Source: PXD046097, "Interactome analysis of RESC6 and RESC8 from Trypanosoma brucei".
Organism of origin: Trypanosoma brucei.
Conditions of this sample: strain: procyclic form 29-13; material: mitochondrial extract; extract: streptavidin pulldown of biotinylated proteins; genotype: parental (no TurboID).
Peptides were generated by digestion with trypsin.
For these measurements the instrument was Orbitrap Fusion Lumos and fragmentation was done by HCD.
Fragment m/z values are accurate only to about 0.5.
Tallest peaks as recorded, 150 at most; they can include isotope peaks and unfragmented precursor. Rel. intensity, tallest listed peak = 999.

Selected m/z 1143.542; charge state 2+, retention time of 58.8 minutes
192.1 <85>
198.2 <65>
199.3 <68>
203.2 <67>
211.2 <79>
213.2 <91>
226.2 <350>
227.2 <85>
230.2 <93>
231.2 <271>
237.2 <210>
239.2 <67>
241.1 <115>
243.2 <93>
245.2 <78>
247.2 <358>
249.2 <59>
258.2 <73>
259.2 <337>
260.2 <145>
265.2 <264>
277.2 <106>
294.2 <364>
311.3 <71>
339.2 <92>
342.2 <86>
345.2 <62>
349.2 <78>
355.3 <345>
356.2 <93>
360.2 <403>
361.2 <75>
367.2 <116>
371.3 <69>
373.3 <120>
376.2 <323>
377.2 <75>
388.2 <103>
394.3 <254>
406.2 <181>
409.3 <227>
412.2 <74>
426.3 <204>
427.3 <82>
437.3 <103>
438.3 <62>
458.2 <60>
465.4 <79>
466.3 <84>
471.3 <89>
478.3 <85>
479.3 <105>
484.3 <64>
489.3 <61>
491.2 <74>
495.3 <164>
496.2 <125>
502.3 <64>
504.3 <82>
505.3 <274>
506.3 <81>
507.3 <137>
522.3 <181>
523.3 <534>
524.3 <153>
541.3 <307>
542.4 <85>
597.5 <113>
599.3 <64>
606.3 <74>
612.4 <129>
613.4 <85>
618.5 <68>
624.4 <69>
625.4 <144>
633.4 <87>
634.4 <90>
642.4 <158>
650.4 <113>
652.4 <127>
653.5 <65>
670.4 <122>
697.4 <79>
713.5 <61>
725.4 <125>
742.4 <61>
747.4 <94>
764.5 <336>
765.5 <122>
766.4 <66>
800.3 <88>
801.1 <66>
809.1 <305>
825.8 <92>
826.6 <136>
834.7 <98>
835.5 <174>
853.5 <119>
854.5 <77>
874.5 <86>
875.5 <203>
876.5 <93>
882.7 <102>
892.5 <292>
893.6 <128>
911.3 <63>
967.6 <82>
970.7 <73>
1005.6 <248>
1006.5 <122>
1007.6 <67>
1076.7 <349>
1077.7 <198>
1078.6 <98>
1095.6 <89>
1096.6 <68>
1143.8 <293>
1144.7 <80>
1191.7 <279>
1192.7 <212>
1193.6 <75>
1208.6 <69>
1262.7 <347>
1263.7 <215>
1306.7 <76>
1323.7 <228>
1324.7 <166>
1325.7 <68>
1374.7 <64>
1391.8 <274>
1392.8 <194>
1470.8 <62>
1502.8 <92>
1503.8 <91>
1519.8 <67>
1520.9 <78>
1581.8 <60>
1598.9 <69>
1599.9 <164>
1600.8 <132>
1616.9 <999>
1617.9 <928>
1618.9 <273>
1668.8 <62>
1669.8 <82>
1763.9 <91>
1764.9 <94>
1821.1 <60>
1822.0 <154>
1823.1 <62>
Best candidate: YTEEFPQEADALQNQLDFK
Match confidence: confident
Modified residues: none | Chemical formula: C102H148N24O36 | Matched intensity: 50% | Bonds covered: 16 of 18
Assignments: 1616.9 is y14, 1617.9 is y14 iso1, 523.3 is b4, 294.2 is y2, 247.2 is b2-H2O, 1076.7 is y9, 1262.7 is y11, 764.5 is y6, 376.2 is b3-H2O, 809.1 is y14++, 892.5 is y7, 1191.7 is y10, 505.3 is b4-H2O or y4-NH3, 1391.8 is y12, 265.2 is b2, 394.3 is b3, 1005.6 is y8, 409.3 is y3, 1263.7 is y11 iso1, 1192.7 is y10 iso1, 237.2 is a2, 875.5 is y7-NH3, 1077.7 is y9 iso1, 1392.8 is y12 iso1, 522.3 is y4, 1599.9 is y14-NH3, 495.3 is a4, 642.4 is a5, 524.3 is b4 iso1, 1600.8 is y14-NH3 iso1, 893.6 is y7 iso1, 652.4 is b5-H2O, 670.4 is b5, 765.5 is y6 iso1, 650.4 is y5, 277.2 is y2-NH3, 882.7 is y15++, 876.5 is y7-NH3 iso1, 1502.8 is y13-NH3, 1503.8 is y13-NH3 iso1, 1763.9 is y15, 1095.6 is b9, 633.4 is y5-NH3, 874.5 is y7-H2O, 504.3 is y4-H2O, 1520.9 is y13 iso1, 1598.9 is y14-H2O, 1096.6 is b9 iso1, 1519.8 is y13, 653.5 is b5-H2O iso1, 1374.7 is y12-NH3